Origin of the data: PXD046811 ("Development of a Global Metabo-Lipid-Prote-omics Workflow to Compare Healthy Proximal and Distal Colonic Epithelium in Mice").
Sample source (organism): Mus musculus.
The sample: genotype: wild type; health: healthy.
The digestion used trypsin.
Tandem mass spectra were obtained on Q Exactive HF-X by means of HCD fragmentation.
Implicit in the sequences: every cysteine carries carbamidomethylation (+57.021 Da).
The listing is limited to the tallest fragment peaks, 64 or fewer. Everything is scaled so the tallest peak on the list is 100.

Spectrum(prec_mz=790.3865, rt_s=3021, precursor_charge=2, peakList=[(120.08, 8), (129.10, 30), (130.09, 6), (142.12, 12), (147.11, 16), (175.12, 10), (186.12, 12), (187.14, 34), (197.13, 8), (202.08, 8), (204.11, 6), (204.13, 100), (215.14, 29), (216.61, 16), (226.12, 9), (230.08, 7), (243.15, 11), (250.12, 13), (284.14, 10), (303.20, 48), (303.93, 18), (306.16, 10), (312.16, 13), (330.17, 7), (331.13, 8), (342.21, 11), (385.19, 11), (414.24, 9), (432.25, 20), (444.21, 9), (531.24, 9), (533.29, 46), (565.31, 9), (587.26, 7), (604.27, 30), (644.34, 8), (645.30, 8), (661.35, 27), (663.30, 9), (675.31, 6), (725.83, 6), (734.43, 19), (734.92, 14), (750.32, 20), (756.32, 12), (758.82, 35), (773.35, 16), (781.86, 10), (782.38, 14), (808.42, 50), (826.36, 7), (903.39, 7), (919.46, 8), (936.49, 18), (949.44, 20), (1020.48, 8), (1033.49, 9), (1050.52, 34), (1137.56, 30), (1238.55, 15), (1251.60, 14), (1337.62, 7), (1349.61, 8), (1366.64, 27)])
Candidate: NKVSMAPDGN[Deamidated]GGLYR
How sure: low
Measured neutral mass: 1578.758 Da
Ion assignments:
175.12,y1
226.12,b2-NH3
243.15,b2
342.21,b3
565.31,y5
949.44,y9
1020.48,y10
1238.55,y12
1337.62,y13